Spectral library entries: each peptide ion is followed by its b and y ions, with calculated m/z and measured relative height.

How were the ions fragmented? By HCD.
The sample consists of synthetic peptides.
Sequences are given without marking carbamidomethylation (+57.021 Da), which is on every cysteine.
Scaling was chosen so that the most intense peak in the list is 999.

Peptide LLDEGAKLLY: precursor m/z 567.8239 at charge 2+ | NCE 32
```
182.081 : 809 = y1
227.175 : 789 = b2
295.165 : 150 = y2
342.202 : 210 = b3
536.344 : 210 = y4
599.304 : 120 = b6
607.381 : 80 = y5
664.403 : 300 = y6
727.398 : 999 = b7
793.445 : 200 = y7
840.483 : 609 = b8
908.472 : 939 = y8
953.567 : 170 = b9
1021.556 : 200 = y9
```

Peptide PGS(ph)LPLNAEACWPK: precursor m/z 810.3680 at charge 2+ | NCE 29
```
147.113 : 60 = y1
155.081 : 40 = b2
244.166 : 310 = y2
322.080 : 110 = b3
430.245 : 70 = y3
590.276 : 60 = y4
593.290 : 140 = y10++
649.832 : 30 = y11++
661.313 : 70 = y5
790.355 : 60 = y6
861.392 : 150 = y7
975.435 : 150 = y8
1088.519 : 90 = y9
1185.572 : 999 = y10
1298.656 : 40 = y11
```

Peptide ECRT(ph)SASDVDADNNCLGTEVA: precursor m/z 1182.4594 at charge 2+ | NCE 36
```
189.123 : 220 = y2
446.182 : 529 = b3
627.196 : 240 = b4
785.265 : 420 = b6
808.288 : 290 = b14++
888.303 : 270 = b15++
987.324 : 999 = b8
1086.392 : 599 = b9
1201.419 : 539 = b10
1272.456 : 390 = b11
1387.483 : 220 = b12
```

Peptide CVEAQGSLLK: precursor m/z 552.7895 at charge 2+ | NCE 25
```
147.113 : 90 = y1
260.106 : 460 = b2
260.197 : 50 = y2
373.281 : 20 = y3
389.149 : 190 = b3
460.186 : 60 = b4
460.313 : 20 = y4
472.774 : 10 = y9++
517.334 : 170 = y5
588.245 : 30 = b5
645.393 : 130 = y6
716.430 : 290 = y7
845.473 : 999 = y8
944.541 : 40 = y9
958.466 : 20 = b9
```

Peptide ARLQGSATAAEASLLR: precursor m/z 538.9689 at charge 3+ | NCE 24
```
175.119 : 100 = y1
228.146 : 20 = b2
244.663 : 20 = y4++
288.203 : 170 = y2
307.174 : 20 = b6++
342.693 : 40 = b7++
344.703 : 30 = y6++
380.222 : 120 = y7++
393.217 : 220 = b8++
401.287 : 160 = y3
415.740 : 60 = y8++
428.735 : 300 = b9++
464.254 : 300 = b10++
466.264 : 50 = y9++
469.288 : 60 = b4
488.319 : 679 = y4
526.310 : 30 = b5
528.775 : 270 = b11++
559.356 : 999 = y5
564.294 : 100 = b12++
607.810 : 40 = b13++
613.342 : 90 = b6
684.379 : 300 = b7
688.399 : 829 = y6
759.436 : 769 = y7
785.426 : 270 = b8
830.473 : 260 = y8
856.464 : 400 = b9
927.501 : 200 = b10
931.521 : 70 = y9
1056.543 : 30 = b11
```

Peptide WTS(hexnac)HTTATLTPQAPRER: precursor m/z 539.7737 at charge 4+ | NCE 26
```
175.119 : 50 = y1
288.134 : 200 = b2
318.842 : 30 = y8+++
427.236 : 350 = y7++
477.759 : 340 = y8++
526.950 : 519 = y14+++
534.301 : 400 = y9++
584.825 : 390 = y10++
618.311 : 40 = b15+++
620.344 : 280 = y11++
657.336 : 140 = y16+++
670.868 : 739 = y12++
700.838 : 330 = b11++
721.392 : 999 = y13++
789.921 : 310 = y14++
```

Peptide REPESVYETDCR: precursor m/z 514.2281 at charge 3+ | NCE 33
```
175.119 : 80 = y1
276.116 : 20 = y4++
286.151 : 100 = b2
300.143 : 30 = b5++
335.150 : 869 = y2
383.204 : 30 = b3
422.169 : 50 = y6++
450.177 : 200 = y3
512.246 : 220 = b4
551.224 : 769 = y4
599.278 : 849 = b5
680.267 : 719 = y5
698.347 : 999 = b6
843.330 : 659 = y6
861.410 : 190 = b7
942.399 : 20 = y7
990.453 : 50 = b8
```

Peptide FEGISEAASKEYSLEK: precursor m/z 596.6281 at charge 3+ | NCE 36
```
147.113 : 450 = y1
276.155 : 250 = y2
277.118 : 999 = b2
334.140 : 475 = b3
389.239 : 125 = y3
476.271 : 325 = y4
492.256 : 50 = y8++
527.774 : 100 = y9++
563.293 : 350 = y10++
639.335 : 375 = y5
671.330 : 724 = y12++
727.872 : 75 = y13++
756.383 : 500 = y14++
756.864 : 350 = b14++
768.377 : 450 = y6
820.904 : 75 = y15++
896.472 : 250 = y7
983.504 : 874 = y8
1054.542 : 575 = y9
1125.579 : 475 = y10
1254.621 : 100 = y11
1341.653 : 325 = y12
```

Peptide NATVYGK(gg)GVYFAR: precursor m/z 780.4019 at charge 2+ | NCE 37
```
175.119 : 150 = y1
186.087 : 260 = b2
246.156 : 70 = y2
287.135 : 200 = b3
386.203 : 10 = b4
393.224 : 90 = y3
477.761 : 30 = y7++
506.272 : 20 = y8++
556.288 : 180 = y4
587.804 : 30 = y9++
655.356 : 50 = y5
712.378 : 490 = y6
954.516 : 170 = y7
1011.537 : 719 = y8
1174.600 : 999 = y9
1273.669 : 280 = y10
1374.716 : 130 = y11
```

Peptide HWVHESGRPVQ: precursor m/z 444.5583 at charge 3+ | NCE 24
```
147.076 : 789 = y1
280.640 : 819 = b4++
324.146 : 220 = b2
343.198 : 70 = y3
345.161 : 849 = b5++
386.701 : 60 = y7++
388.677 : 230 = b6++
423.214 : 180 = b3
455.230 : 330 = y8++
495.239 : 90 = b8++
504.765 : 160 = y9++
556.320 : 330 = y5
560.273 : 330 = b4
593.299 : 420 = b10++
597.804 : 559 = y10++
643.352 : 999 = y6
772.395 : 559 = y7
```

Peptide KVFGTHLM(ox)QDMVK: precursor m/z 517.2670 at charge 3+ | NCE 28
```
147.113 : 204 = y1
228.171 : 61 = b2
246.181 : 41 = y2
335.687 : 82 = b6++
377.222 : 61 = y3
392.229 : 61 = b7++
440.717 : 41 = y7++
509.246 : 102 = y8++
559.770 : 41 = y9++
587.290 : 163 = b10++
588.281 : 143 = y10++
652.810 : 163 = b11++
661.815 : 999 = y11++
670.367 : 102 = b6
702.344 : 82 = b12++
711.349 : 612 = y12++
767.343 : 184 = y6
880.427 : 102 = y7
```

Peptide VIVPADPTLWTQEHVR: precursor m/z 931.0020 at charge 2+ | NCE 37
```
175.119 : 90 = y1
213.160 : 689 = b2
274.187 : 40 = y2
312.228 : 30 = b3
411.246 : 140 = y3
534.783 : 20 = y8++
540.289 : 70 = y4
585.307 : 20 = y9++
633.833 : 100 = y10++
668.347 : 100 = y5
769.395 : 310 = y6
775.392 : 40 = y13++
955.474 : 509 = y7
1068.558 : 180 = y8
1169.606 : 120 = y9
1266.659 : 999 = y10
1381.686 : 80 = y11
1452.723 : 70 = y12
1549.776 : 250 = y13
1648.844 : 20 = y14
```

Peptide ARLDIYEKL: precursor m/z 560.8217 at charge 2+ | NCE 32
```
132.102 : 60 = y1
228.146 : 20 = b2
260.197 : 310 = y2
389.239 : 30 = y3
456.257 : 300 = b4
495.274 : 40 = b8++
552.303 : 170 = y4
569.341 : 370 = b5
665.387 : 10 = y5
732.404 : 490 = b6
861.446 : 999 = b7
893.498 : 20 = y7
989.541 : 70 = b8
```

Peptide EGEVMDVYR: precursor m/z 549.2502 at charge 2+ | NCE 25
```
175.119 : 95 = y1
187.071 : 54 = b2
316.114 : 162 = b3
338.182 : 189 = y2
342.163 : 40 = y5++
391.697 : 54 = y6++
415.182 : 27 = b4
437.251 : 162 = y3
552.278 : 688 = y4
683.318 : 999 = y5
782.387 : 310 = y6
911.429 : 54 = y7
968.451 : 40 = y8
```